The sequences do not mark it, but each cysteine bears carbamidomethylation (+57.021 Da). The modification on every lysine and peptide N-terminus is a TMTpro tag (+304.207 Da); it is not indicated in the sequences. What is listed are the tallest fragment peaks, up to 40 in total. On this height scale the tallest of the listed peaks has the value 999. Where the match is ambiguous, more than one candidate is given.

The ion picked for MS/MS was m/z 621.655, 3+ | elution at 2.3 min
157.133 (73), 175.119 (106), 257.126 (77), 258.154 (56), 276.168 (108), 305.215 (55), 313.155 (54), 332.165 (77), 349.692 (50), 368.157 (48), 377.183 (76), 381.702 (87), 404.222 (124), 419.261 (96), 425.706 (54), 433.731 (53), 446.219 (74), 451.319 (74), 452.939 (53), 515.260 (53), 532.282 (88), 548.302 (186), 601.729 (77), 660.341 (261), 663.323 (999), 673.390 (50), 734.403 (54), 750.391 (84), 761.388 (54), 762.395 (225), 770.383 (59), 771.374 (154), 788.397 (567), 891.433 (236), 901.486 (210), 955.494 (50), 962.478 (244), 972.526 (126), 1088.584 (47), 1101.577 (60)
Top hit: NEDVEALQQQQTR (high)
Modified residues: only the fixed ones
Formula: C70[13C]7H128N22[15N]2O29
Calculated monoisotopic mass: 1861.9455 Da
Share of listed intensity explained: 79%
Cleavages seen: 12 of 12
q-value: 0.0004
Protein's organism: Homo sapiens
Precursor neutral mass: 1861.943 Da
Residues the ladder does not order: none
Matched peaks: 175.119 = y1; 257.126 = internal QQ; 258.154 = y2-H2O; 276.168 = y2; 305.215 = tag ion; 404.222 = y3; 419.261 = b1; 515.260 = y4-NH3; 532.282 = y4; 548.302 = b2; 660.341 = y5; 663.323 = b3; 734.403 = a4; 762.395 = b4; 770.383 = y6-H2O; 771.374 = y6-NH3; 788.397 = y6; 891.433 = b5; 901.486 = y7; 955.494 = y8-NH3; 962.478 = b6; 972.526 = y8; 1101.577 = y9

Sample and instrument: The sample was obtained from Homo sapiens. The sample: run type: fraction series; material: spinal cord tissue; extract: high-pH reversed-phase peptide fraction; fraction: 28. The proteins were cleaved with trypsin. MS instrument: Orbitrap Astral | fragmentation: HCD.